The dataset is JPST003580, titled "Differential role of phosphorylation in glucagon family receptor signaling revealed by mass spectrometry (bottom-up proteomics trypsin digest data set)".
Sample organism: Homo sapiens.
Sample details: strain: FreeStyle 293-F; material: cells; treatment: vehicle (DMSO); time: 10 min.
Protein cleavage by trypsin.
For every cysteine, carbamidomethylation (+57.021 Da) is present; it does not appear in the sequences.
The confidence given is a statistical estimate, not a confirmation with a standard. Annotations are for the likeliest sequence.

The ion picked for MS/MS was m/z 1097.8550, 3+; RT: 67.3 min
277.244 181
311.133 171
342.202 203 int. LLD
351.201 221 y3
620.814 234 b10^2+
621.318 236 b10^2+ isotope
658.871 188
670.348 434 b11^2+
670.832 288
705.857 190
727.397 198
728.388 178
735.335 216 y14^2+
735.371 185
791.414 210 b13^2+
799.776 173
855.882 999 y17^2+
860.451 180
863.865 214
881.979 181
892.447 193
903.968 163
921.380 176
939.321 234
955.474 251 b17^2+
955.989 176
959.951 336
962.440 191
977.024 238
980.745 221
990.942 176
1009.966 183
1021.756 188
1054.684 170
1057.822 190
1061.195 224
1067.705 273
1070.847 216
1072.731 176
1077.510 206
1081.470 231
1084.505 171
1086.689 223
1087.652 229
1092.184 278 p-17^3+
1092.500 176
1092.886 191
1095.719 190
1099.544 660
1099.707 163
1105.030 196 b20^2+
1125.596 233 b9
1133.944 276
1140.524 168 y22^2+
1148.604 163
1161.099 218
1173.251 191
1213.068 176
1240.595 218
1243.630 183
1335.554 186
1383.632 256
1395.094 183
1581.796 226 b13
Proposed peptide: YVRTDYTLLDVLEPGSSPSDPTDTGNFGFK [very likely, 90%]
Modified residues: none
Elemental formula: C147H219N35O51
Precursor mass error: -5.7 ppm
Intensity explained: 28%
Bond coverage: 9 of 29
Protein: Gasdermin-A (GSDMA, Q96QA5)
Neutral mass: 3290.543 Da
Order not fixed by the main ion series: Y1-L8, L12-E13, P14-S16, P18-D20, P21-F27, G28-K30